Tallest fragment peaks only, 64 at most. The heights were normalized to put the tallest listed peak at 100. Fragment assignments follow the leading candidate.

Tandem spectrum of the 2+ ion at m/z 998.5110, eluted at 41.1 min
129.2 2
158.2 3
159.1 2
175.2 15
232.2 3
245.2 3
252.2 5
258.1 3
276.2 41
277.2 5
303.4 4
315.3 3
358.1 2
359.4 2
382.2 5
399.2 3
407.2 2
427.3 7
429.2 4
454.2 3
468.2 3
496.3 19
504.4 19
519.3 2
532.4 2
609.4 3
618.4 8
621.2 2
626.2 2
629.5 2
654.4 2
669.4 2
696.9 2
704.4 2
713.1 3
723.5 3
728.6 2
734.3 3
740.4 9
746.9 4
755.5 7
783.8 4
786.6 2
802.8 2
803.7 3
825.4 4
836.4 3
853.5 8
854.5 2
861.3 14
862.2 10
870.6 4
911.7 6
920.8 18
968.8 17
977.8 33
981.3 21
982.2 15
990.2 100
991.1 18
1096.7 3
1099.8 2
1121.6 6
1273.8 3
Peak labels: 129.2 = a1, 175.2 = y1, 276.2 = y2, 315.3 = b3, 454.2 = b4-NH3, 519.3 = y4, 861.3 = b14^2 or y14-H2O^2, 920.8 = y15^2, 1273.8 = b11-H2O
Suggested sequence: RTGRPYYNAIVWQDTR
Confidence in the match: 99%
Mods: none; Elemental formula: C89H134N28O25; Calculated monoisotopic mass: 1995.0075 Da; Precursor error: -0.0 ppm; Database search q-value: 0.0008; From protein: Glycerol kinase (glpK, I7FVN6); Species: Mycolicibacterium smegmatis; Order not fixed by the main ion series: T2-G3, R4-W12, Q13-D14

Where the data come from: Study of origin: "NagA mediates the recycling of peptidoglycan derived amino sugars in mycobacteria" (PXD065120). The sample comes from Mycolicibacterium smegmatis. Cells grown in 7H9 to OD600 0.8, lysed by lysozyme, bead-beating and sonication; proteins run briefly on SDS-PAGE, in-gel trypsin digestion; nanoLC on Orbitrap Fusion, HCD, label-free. Recorded for this sample: material: whole cells; medium: Middlebrook 7H9; time: mid-exponential phase (OD600 0.8); genotype: wild type. The proteins had been digested by trypsin. Which instrument? Orbitrap Fusion. MS2 resolution: low (0.5 m/z tolerance).